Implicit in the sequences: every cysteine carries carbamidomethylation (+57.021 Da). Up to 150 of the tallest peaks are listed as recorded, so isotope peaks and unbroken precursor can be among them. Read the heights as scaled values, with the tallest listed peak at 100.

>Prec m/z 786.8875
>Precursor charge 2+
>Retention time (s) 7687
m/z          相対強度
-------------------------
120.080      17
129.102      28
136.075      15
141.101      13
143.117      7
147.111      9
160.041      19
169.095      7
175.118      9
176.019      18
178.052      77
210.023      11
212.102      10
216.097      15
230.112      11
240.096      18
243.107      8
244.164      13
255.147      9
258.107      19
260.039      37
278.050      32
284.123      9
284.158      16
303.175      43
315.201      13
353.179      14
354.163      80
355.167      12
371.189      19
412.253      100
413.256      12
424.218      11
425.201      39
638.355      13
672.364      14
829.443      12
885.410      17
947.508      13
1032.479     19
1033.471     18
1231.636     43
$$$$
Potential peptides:
  QELAVFCSPEPPAK | very high
Mods: only the fixed ones
Elemental formula: C70H109N17O22S
Error: -3.1 ppm
Explained intensity: 51%
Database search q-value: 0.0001
Fragment annotation: 120.080 imm. F, 129.102 y1-H2O, 141.101 int(PA-CO), 147.111 y1, 169.095 int(PA), 230.112 a2, 240.096 b2-H2O, 258.107 b2, 315.201 y3, 353.179 b3-H2O, 354.163 b3-NH3, 355.167 b3-NH3 iso1, 371.189 b3, 412.253 y4, 413.256 y4 iso1, 424.218 b4-H2O, 425.201 b4-NH3, 638.355 y6, 885.410 y8, 1032.479 b9

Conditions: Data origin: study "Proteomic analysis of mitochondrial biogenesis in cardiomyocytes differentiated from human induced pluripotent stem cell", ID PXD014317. The study covers Homo sapiens and Mus musculus. The sample: material: iPSC-derived cardiomyocytes; time: day 40 of differentiation; extract: mitochondria-enriched protein extract. Cleavage enzyme: trypsin. The data come from Q Exactive.